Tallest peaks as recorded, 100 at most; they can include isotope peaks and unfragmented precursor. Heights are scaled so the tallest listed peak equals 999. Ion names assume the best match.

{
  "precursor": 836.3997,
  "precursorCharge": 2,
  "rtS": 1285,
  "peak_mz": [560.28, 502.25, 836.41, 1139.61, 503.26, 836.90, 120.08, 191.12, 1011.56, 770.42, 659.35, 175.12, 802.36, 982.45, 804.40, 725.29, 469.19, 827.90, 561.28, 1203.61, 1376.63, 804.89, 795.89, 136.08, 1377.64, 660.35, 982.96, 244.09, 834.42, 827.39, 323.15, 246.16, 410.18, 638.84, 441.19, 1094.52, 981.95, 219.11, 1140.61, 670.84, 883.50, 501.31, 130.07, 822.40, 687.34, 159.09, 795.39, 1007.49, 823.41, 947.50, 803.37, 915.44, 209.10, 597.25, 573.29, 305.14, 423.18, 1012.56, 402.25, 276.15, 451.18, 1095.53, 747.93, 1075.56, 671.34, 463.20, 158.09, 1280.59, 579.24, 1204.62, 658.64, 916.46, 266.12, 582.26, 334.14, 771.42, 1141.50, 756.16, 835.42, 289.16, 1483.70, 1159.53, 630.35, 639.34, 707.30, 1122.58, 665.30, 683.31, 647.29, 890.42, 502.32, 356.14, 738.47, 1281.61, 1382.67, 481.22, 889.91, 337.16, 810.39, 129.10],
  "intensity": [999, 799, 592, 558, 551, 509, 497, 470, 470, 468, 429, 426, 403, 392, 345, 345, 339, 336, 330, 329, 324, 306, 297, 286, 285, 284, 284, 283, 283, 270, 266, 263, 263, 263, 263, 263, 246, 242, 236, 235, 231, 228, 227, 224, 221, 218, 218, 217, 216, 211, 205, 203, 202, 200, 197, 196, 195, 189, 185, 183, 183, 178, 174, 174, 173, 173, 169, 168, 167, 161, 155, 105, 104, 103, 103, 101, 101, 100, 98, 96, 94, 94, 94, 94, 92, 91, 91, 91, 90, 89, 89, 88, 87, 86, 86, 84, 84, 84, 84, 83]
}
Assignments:
* 175.12 = y_1+
* 289.16 = y_2+
* 402.25 = y_3+
* 501.31 = y_4+
* 630.35 = y_5+
* 834.42 = y_7+
* 947.50 = y_8+
* 1075.56 = y_9+
* 1203.61 = y_10+
* 670.84 = y_11++
* 469.19 = b_4+
* 597.25 = b_5+
* 158.09 = y_1-NH3+
* 770.42 = y_7-CH4SO+
* 883.50 = y_8-CH4SO+
* 1011.56 = y_9-CH4SO+
* 1139.61 = y_10-CH4SO+
* 638.84 = y_11-CH4SO++
* 451.18 = b_4-H2O+
* 579.24 = b_5-H2O+
* 707.30 = b_6-H2O+
* 683.31 = b_12-H2O++
* 441.19 = a_4+
* 804.40 = precursor-CH4SO++
* 827.39 = precursor-H2O++
* 827.90 = precursor-NH3++
* 337.16 = int. AHQ
* 502.32 = y_4+ M+1
* 671.34 = y_11++ M+1
* 771.42 = y_7-CH4SO+ M+1
* 804.89 = precursor-CH4SO++ M+1
* 835.42 = y_7+ M+1
* 1012.56 = y_9-CH4SO+ M+1
* 1140.61 = y_10-CH4SO+ M+1
Suggested sequence: EMAHQQIGM[Oxidation]EVLNR, 99%
Modified residues: oxidation on M9
Chemical formula: C68H114N22O23S2
Calculated mass: 1670.7869 Da
Error: -1.2 ppm
Explained intensity: 34%
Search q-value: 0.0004
Order taken from the database: E1-A3, G8-M9

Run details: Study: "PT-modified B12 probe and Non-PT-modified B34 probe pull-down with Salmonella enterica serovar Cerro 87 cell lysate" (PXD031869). organism=Salmonella enterica subsp. enterica serovar Cerro. Pull-down of proteins from Salmonella enterica serovar Cerro 87 lysate using biotinylated DNA probes with or without phosphorothioate (PT) modification. The design compares proteins bound to the PT-modified probe (B12) with those bound to the non-PT probe (B34), which has the same sequence. Experimental condition: strain: Cerro 87; material: cell lysate pull-down; medium: LB; treatment: PT-modified DNA probe B12 pull-down. Digestion protease: trypsin. Spectra from Q Exactive.